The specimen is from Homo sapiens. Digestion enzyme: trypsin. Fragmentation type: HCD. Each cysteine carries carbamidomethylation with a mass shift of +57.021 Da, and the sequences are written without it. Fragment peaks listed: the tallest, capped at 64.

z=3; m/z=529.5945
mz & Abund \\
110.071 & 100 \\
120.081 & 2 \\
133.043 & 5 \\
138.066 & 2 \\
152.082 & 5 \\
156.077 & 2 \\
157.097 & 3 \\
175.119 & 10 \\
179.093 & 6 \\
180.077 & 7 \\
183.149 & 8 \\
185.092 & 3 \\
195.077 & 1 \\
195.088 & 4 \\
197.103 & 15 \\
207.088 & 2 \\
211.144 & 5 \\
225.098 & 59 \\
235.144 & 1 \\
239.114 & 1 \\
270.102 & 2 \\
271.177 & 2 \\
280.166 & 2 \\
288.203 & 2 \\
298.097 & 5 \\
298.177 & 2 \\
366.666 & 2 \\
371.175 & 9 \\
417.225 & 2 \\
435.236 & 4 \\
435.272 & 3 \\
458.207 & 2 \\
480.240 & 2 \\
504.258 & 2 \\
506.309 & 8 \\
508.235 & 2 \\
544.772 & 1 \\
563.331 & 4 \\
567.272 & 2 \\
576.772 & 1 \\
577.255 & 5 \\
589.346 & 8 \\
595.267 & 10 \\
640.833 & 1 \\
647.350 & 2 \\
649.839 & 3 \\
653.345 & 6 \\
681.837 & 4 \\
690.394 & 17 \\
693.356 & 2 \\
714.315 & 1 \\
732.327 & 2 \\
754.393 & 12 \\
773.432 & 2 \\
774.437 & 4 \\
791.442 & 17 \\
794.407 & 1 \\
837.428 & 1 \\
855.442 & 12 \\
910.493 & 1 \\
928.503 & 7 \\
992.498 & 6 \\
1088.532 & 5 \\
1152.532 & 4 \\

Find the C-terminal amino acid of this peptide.
Arginine (R)

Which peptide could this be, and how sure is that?
HSPICHTTM[Oxidation]AFLR (confidence 99%)

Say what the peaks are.
110.071 is H immonium; 120.081 is F immonium; 133.043 is C(cam) immonium; 157.097 is internal SP-28; 175.119 is y1; 183.149 is internal PI-28; 185.092 is internal SP; 197.103 is a2; 207.088 is b2-18; 211.144 is internal PI; 225.098 is b2; 239.114 is internal HT; 270.102 is internal CH-28; 271.177 is y2-17; 280.166 is internal SPI-18; 288.203 is y2; 298.097 is internal CH; 298.177 is internal SPI; 366.666 is b6^2; 371.175 is internal PIC; 417.225 is b4-18; 435.236 is b4; 435.272 is y3; 458.207 is internal SPIC; 506.309 is y4; 508.235 is internal PICH; 544.772 is y9-64^2; 567.272 is a5; 576.772 is y9^2; 577.255 is b5-18; 589.346 is y5-64; 595.267 is b5; 649.839 is y11-64^2; 653.345 is y5; 681.837 is y11^2; 690.394 is y6-64; 714.315 is b6-18; 732.327 is b6; 754.393 is y6; 791.442 is y7-64; 837.428 is y7-18; 855.442 is y7; 928.503 is y8-64; 992.498 is y8; 1088.532 is y9-64; 1152.532 is y9